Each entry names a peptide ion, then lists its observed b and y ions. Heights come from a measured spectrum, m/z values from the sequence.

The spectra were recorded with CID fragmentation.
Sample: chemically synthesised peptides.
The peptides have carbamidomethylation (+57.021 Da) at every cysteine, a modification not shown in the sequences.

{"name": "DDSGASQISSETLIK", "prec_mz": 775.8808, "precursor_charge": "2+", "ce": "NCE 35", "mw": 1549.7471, "mzs": [231.061,260.197,318.093,373.281,375.115,446.152,474.329,533.184,553.309,588.827,603.371,617.338,661.242,690.403,861.358,890.519,948.391,1018.578,1077.433,1105.610,1176.647,1178.481,1233.668,1291.565,1404.649], "intensities": [1.00,9.00,4.00,12.00,2.00,38.99,36.01,18.01,3.00,2.00,13.00,7.00,81.01,40.99,26.00,97.02,3.00,45.00,20.00,100.00,9.00,14.00,13.00,26.00,66.99], "label": ["b2","y2","b3","y3","b4","b5","y4","b6","y10^2","y11^2","y5","y12^2","b7","y6","b9","y8","b10","y9","b11","y10","y11","b12","y12","b13","b14"]}

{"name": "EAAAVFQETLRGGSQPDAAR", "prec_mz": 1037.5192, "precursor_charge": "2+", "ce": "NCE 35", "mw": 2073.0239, "mzs": [317.193,343.161,432.220,442.230,529.273,564.299,614.823,657.331,679.345,717.357,743.374,744.363,801.385,816.908,846.399,858.406,866.442,901.961,937.479,947.447,950.463,972.998,1014.508,1127.592,1216.632,1228.639,1273.654,1330.675,1357.682,1417.707,1545.766,1642.818,1757.845,1828.882,1899.920], "intensities": [40.99,1.00,1.00,3.00,14.00,2.00,18.99,5.00,4.00,2.00,3.00,5.00,10.00,5.00,3.00,50.00,4.00,7.00,9.00,1.00,2.00,40.99,3.00,2.00,21.00,6.00,4.00,6.00,1.00,6.00,21.00,2.00,100.00,2.00,12.00], "label": ["y3","b4","y4","b5","y5","y11^2","y12^2","y6","y13^2","b7","y14^2","y7","y8","y15^2","b8","y9","y16^2","y17^2","y18^2","b9","b19^2","y19^2","y10","y11","b11","y12","b12","b13","y13","b14","b15","b16","b17","b18","b19"]}

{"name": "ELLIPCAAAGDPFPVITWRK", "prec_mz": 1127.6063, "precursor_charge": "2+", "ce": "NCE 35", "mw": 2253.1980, "mzs": [356.218,469.302,489.293,590.341,703.425,797.423,868.460,893.459,899.546,939.497,950.001,996.518,1006.543,1063.085,1111.545,1143.667,1258.694,1315.716,1355.666,1386.753,1457.790,1528.827,1551.788,1664.872,1688.858,1785.911], "intensities": [3.00,1.00,2.00,7.00,4.00,1.00,3.00,75.00,10.00,4.00,13.00,2.00,6.00,5.00,14.00,100.00,4.00,9.00,3.00,8.00,5.00,3.00,1.00,2.00,2.00,37.01], "label": ["b3","b4","y3","y4","y5","b7","b8","y16^2","y7","b9","y17^2","b10","y18^2","y19^2","b11","y9","y10","y11","b13","y12","y13","y14","b15","b16","y15","y16"]}

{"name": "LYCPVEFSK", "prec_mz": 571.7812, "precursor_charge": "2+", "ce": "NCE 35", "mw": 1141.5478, "mzs": [234.145,277.155,381.213,433.707,437.185,510.256,515.239,609.324,633.307,706.377,762.349,866.408,909.417,1029.471], "intensities": [1.00,23.00,4.00,66.02,47.00,4.00,8.00,1.00,2.00,85.01,3.00,100.00,2.00,2.00], "label": ["y2","b2","y3","y7^2","b3","y4","y8^2","y5","b5","y6","b6","y7","b7","y8"]}

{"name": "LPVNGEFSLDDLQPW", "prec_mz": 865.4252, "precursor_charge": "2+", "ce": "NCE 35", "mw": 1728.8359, "mzs": [302.150,430.208,610.320,757.388,773.346,844.420,886.430,957.504,973.463,1072.531,1120.531,1187.558,1300.642,1420.638,1428.701], "intensities": [57.62,3.26,4.35,5.44,7.61,3.26,1.09,6.52,5.44,3.26,4.35,3.26,8.70,2.17,100.00], "label": ["y2","y3","b6","b7","y6","b8","y7","b9","y8","b10","y9","b11","b12","y12","b13"]}

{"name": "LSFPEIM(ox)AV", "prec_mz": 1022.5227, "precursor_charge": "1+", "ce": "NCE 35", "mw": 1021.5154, "mzs": [336.159,449.243,574.287,675.338,687.371,822.407,834.407,905.444], "intensities": [2.00,5.00,4.00,100.00,12.00,40.99,13.00,18.99], "label": ["y3","y4","b5","y6","b6","y7","b7","b8"]}

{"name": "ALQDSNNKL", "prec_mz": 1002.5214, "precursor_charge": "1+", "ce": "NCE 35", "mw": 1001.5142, "mzs": [313.187,374.240,428.214,488.283,515.246,575.315,629.289,690.342,743.332,818.400,871.427,931.484], "intensities": [15.05,4.30,19.36,25.81,20.43,100.00,37.65,68.80,58.06,29.03,97.85,11.83], "label": ["b3","y3","b4","y4","b5","y5","b6","y6","b7","y7","b8","y8"]}

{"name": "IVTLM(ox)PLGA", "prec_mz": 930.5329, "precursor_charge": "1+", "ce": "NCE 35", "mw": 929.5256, "mzs": [314.207,357.213,427.292,504.249,574.327,617.333,671.380,718.380,784.464,817.449,841.485], "intensities": [2.00,25.00,4.00,29.00,100.00,10.00,9.00,23.00,64.01,5.00,52.00], "label": ["b3","y4","b4","y5","b5","y6","b6","y7","b7","y8","b8"]}

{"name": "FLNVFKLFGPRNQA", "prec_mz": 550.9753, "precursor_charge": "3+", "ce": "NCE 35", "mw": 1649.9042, "mzs": [261.160,293.159,321.670,375.203,395.204,474.271,505.297,515.793,533.808,585.310,589.327,621.340,638.862,642.332,695.883,749.434,752.425,781.436,789.400,862.519], "intensities": [10.00,2.00,1.00,5.00,2.00,6.00,4.00,4.00,6.00,4.00,23.00,1.00,13.00,5.00,100.00,1.00,6.00,6.00,1.00,2.00], "label": ["b2","y5^2","y6^2","b3","y7^2","b4","b8^2","y9^2","b9^2","y5","y10^2","b5","y11^2","y6","y12^2","b6","y13^2","b13^2","y7","b7"]}

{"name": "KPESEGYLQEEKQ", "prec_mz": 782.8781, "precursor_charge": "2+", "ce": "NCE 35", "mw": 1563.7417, "mzs": [226.155,275.171,314.650,355.198,404.214,442.230,497.746,516.753,533.257,571.272,581.275,628.294,645.796,661.315,670.304,709.844,718.831,774.399,791.357,904.441,937.463,994.484,1032.500,1123.527,1161.542,1210.559,1290.585,1339.601,1418.680,1436.654], "intensities": [3.00,6.00,1.00,4.00,8.00,2.00,5.00,3.00,6.00,10.00,4.00,7.00,6.00,9.00,1.00,18.99,28.00,100.00,13.00,27.00,3.00,17.00,28.00,4.00,34.01,20.00,56.98,15.00,15.00,10.00], "label": ["b2","y2","b6^2","b3","y3","b4","y8^2","b9^2","y4","b5","b10^2","b6","b11^2","y5","y11^2","b12^2","y12^2","y6","b7","b8","y7","y8","b9","y9","b10","y10","b11","y11","b12","y12"]}

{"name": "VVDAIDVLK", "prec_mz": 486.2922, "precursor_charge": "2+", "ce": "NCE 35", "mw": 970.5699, "mzs": [199.144,314.171,359.265,385.208,436.758,474.292,498.292,587.376,658.413,773.440,825.472,872.509], "intensities": [26.00,6.00,1.00,4.00,1.00,5.00,2.00,8.00,8.00,100.00,2.00,4.00], "label": ["b2","b3","y3","b4","y8^2","y4","b5","y5","y6","y7","b8","y8"]}

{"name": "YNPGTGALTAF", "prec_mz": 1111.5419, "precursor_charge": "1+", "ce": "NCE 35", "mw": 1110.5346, "mzs": [661.294,680.361,774.378,834.436,875.426,946.463,948.479], "intensities": [4.00,1.00,12.00,100.00,14.00,37.99,1.00], "label": ["b7","y7","b8","y9","b9","b10","y10"]}

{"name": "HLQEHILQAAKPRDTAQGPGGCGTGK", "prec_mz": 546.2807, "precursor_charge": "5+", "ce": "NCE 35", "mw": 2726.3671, "mzs": [204.134,251.150,290.131,323.159,362.203,367.169,379.701,395.679,436.243,456.258,459.709,486.897,495.227,500.272,508.251,522.234,529.595,535.791,571.309,576.953,579.255,580.316,603.264,603.995,619.639,635.357,636.277,645.310,646.682,657.334,665.689,683.883,695.029,698.040,717.047,729.841,733.330,736.054,758.394,790.351,808.405,864.926,871.478,905.490], "intensities": [1.00,2.00,1.00,5.00,4.00,54.00,6.00,26.00,6.00,1.00,2.00,2.00,25.00,18.99,3.00,7.00,8.00,18.01,13.00,1.00,11.00,5.00,1.00,17.00,2.00,2.00,28.00,5.00,42.99,5.00,100.00,1.00,6.00,2.00,6.00,4.00,16.00,4.00,4.00,14.00,1.00,2.00,2.00,1.00], "label": ["y2","b2","y6^2","b5^2","y4","y8^2","b6^2","y9^2","b7^2","b12^3","y10^2","y15^3","y11^2","b8^2","b4","y5","y16^3","b9^2","b10^2","y18^3","y6","b15^3","y13^2","b16^3","y19^3","b11^2","y7","b5","b17^3","y20^3","b18^3","b12^2","y21^3","b19^3","b20^3","y15^2","y8","b21^3","b6","y9","b23^3","y18^2","b7","b16^2"]}

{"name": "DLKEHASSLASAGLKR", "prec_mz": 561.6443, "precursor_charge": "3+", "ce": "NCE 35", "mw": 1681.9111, "mzs": [175.119,229.118,272.682,303.214,312.161,316.198,347.680,351.716,357.213,391.196,408.259,416.298,434.712,451.775,473.319,486.256,491.254,495.291,526.772,530.809,544.357,570.288,599.339,605.807,623.315,631.389,634.318,663.860,690.859,694.352,702.426,727.907,754.907,781.384,815.510,868.416,902.542,981.500,989.574,1052.537,1060.611], "intensities": [10.53,7.90,7.90,5.27,2.63,10.53,5.27,7.90,5.27,5.27,5.27,10.53,5.27,7.90,47.40,100.00,18.43,21.06,34.22,21.06,65.81,7.90,31.59,15.79,13.16,55.27,10.53,47.40,10.53,10.53,44.76,28.95,10.53,5.27,5.27,2.63,5.27,2.63,5.27,2.63,2.63], "label": ["y1","b2","y5^2","y2","b5^2","y6^2","b6^2","y7^2","b3","b7^2","y8^2","y3","b8^2","y9^2","y4","b4","b9^2","y10^2","b10^2","y11^2","y5","b11^2","y12^2","b12^2","b5","y6","b13^2","y13^2","b14^2","b6","y7","y14^2","b15^2","b7","y8","b8","y9","b9","y10","b10","y11"]}